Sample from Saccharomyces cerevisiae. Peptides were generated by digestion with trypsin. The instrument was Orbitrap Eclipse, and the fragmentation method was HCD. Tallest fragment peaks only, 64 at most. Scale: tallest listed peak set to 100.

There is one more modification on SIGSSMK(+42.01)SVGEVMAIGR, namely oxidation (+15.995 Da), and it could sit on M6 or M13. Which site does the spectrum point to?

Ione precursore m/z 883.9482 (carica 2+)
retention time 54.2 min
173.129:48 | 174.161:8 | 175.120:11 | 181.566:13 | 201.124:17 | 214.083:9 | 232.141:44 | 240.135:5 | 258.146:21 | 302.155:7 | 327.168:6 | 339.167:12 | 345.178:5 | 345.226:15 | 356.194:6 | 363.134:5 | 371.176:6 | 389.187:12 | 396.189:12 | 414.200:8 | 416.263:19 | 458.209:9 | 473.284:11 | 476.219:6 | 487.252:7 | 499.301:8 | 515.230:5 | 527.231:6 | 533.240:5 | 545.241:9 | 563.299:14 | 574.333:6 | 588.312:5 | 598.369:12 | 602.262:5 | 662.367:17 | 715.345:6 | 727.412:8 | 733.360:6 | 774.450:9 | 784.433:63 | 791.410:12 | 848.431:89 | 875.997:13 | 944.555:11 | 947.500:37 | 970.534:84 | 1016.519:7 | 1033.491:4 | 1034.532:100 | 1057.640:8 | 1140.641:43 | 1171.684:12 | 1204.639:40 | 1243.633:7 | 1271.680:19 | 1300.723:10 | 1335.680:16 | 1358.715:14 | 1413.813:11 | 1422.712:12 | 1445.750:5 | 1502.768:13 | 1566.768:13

The ions y8 at 848.431, y10 at 1034.532 and y11 at 1204.639 fit M13 and not M6. M13 bears the modification, and the peptide is SIGSSMK(+42.01)SVGEVM(+15.99)AIGR.

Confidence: 99%
Fragment ions:
ion	m/z
a2	173.129
y1	175.120
b2	201.124
y2	232.141
b3-18	240.135
b3	258.146
int. MK(+42.01)	302.155
b4-18	327.168
b4	345.178
y3	345.226
int. GSSM	363.134
int. SMK(+42.01)-18	371.176
int. SMK(+42.01)	389.187
b5-18	414.200
y4	416.263
int. SSMK(+42.01)	476.219
y5-64	499.301
b6-18	545.241
y5	563.299
y6-64	598.369
y6	662.367
b7-18	715.345
y7-64	727.412
b7	733.360
y8-64	784.433
y7	791.410
y8	848.431
y9	947.500
y10-64	970.534
y10-18	1016.519
y10	1034.532
y11-64	1140.641
y11	1204.639
y12-64	1271.680
y12	1335.680
y13-64	1358.715
y13	1422.712
y14-64	1445.750
y15-64	1502.768
y15	1566.768